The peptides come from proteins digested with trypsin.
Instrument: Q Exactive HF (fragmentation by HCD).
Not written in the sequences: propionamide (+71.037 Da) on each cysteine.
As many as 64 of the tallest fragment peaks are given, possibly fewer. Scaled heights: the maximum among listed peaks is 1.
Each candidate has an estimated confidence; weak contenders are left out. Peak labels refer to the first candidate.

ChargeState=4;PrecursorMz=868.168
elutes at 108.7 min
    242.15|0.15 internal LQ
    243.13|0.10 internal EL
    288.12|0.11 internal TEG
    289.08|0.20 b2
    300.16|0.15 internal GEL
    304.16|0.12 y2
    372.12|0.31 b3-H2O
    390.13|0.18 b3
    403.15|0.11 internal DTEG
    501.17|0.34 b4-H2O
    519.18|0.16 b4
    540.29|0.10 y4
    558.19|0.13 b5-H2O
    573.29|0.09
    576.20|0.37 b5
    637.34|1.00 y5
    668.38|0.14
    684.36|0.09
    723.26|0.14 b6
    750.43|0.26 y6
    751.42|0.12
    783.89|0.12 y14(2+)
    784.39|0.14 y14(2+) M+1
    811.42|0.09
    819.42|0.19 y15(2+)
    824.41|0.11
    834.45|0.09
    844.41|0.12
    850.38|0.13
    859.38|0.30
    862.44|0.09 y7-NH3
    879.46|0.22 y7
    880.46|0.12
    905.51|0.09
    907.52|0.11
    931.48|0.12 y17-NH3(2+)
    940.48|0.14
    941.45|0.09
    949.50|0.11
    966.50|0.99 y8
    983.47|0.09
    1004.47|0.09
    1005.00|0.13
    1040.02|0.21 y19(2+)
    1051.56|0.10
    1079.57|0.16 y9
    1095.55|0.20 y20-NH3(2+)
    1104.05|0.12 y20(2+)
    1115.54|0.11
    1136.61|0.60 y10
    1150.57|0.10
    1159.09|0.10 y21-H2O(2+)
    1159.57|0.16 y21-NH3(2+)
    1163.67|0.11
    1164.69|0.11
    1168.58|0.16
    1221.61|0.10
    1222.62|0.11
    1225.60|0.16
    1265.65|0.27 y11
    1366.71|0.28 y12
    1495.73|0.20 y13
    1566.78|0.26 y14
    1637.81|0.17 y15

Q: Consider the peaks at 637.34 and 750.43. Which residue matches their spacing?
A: The spacing of 113.09 matches leucine or isoleucine (L/I), whose residue mass is 113.08.

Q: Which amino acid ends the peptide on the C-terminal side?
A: The residue is arginine (R).

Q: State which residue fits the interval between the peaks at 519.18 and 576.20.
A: Taking the difference yields 57.02, in agreement with glycine (G), residue mass 57.02.

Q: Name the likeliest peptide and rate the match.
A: [+42.0106]-MDTEGFGELLQQAEQLAAETEGISELPHVER (0.99)

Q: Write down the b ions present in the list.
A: b2, b3, b4, b5 and b6.